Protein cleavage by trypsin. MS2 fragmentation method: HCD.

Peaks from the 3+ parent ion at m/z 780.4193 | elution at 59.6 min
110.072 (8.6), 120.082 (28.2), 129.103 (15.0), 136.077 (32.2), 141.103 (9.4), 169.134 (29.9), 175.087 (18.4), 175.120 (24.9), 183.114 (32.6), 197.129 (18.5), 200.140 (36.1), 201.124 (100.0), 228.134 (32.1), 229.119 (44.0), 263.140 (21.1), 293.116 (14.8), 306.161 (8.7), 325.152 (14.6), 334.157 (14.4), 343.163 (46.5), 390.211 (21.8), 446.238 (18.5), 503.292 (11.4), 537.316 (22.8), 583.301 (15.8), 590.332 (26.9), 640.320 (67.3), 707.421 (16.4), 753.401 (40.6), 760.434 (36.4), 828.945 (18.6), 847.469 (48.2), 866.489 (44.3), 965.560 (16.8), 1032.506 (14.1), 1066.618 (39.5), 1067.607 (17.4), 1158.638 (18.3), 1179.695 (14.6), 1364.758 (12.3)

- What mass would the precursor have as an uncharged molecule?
  2338.236 Da, calculated as (m/z − 1.00728) × 3.

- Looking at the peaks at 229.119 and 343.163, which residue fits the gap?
  Subtraction gives 114.044, which matches the residue mass of asparagine (N) (114.043).

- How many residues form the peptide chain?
  22 residues.

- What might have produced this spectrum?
  DLNLNLYEGQITVLLGHNGAGK
Assignment confidence: 99%

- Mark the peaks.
  - immonium H, 110.072
- y1-H2O, 129.103
- immonium Y, 136.077
- LN-CO internal, 200.140
- a2, 201.124
- LN internal, 228.134
- b2, 229.119
- YE internal, 293.116
- b3-H2O, 325.152
- b3, 343.163
- y5, 446.238
- y6, 583.301
- y7, 640.320
- y8, 753.401
- y16^2+, 828.945
- y9, 866.489
- y10, 965.560
- b9, 1032.506
- y11, 1066.618
- y12, 1179.695

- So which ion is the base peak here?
  m/z 201.124 represents a2, namely the first 2 residues (DL), charge 1+, minus CO.